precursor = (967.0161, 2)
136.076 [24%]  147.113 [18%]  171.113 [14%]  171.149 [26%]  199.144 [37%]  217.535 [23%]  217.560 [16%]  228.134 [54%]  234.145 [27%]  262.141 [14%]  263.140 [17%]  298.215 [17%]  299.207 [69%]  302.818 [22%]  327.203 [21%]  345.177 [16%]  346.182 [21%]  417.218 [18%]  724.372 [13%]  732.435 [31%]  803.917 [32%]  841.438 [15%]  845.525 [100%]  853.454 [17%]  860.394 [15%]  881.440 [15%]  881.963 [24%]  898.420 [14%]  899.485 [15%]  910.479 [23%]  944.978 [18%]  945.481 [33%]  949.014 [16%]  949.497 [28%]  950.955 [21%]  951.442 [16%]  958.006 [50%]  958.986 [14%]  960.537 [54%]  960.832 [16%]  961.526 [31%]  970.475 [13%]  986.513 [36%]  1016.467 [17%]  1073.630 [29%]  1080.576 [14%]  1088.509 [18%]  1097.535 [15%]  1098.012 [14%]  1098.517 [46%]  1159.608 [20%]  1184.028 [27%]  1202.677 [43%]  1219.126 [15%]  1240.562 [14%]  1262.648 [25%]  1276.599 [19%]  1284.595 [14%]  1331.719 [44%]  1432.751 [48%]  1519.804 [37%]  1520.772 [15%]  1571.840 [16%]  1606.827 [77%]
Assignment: LGGVSSTEELDIRTLQSK, probability 99%
PTMs: none
Molecular formula: C81H141N23O31
Precursor error: +0.7 ppm
Bonds covered: 15 of 17
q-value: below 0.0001
From protein: E3 ubiquitin-protein ligase BRE1A (Rnf20, Q5DTM8)
Position in protein: 37-54
Protein's organism: Mus musculus
Observed mass: 1932.018 Da
Residues the ladder does not order: R13-L15
Interpreted peaks:
y1: 147.113
b2: 171.113
b3: 228.134
y2: 234.145
a4: 299.207
b4: 327.203
y3-17: 345.177
y6: 732.435
y14^2: 803.917
b16-18^2: 841.438
y7: 845.525
y15^2: 853.454
b9: 860.394
y16^2: 881.963
y17^2: 910.479
precursor-18^2: 958.006
y8: 960.537
y9: 1073.630
b11: 1088.509
y10: 1202.677
y11: 1331.719
y12: 1432.751
y13: 1519.804
b15: 1571.840
y14: 1606.827

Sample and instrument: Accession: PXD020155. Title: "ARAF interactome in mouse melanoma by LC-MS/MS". The analysed material came from Mus musculus. The protease used was trypsin. The mass spectrometer used was Q Exactive HF-X, with HCD as the fragmentation method.